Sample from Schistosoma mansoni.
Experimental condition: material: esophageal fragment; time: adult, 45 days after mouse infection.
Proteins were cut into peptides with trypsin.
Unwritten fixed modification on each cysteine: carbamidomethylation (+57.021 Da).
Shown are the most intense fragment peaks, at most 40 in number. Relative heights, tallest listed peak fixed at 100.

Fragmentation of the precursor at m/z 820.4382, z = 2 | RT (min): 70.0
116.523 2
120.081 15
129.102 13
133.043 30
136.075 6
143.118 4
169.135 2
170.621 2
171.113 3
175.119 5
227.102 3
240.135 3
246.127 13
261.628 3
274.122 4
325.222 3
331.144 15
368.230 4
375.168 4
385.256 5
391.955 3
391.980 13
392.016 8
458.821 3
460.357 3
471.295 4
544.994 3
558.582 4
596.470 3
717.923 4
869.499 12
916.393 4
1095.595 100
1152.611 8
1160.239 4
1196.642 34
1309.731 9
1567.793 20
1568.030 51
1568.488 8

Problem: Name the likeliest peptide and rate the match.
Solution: GLCITPEWALNPLR
ID confidence: 0.99

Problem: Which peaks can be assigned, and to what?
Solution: y1+ (175.12), y3+ (385.26), y7+ (869.50), y9+ (1095.60), y10+ (1196.64), y11+ (1309.73), b2+ (171.11), b3+ (331.14), y3-NH3+ (368.23), a2+ (143.12), PE internal (227.10), LC-CO internal (246.13), LC internal (274.12), CIT internal (375.17), C(cam) immonium (133.04)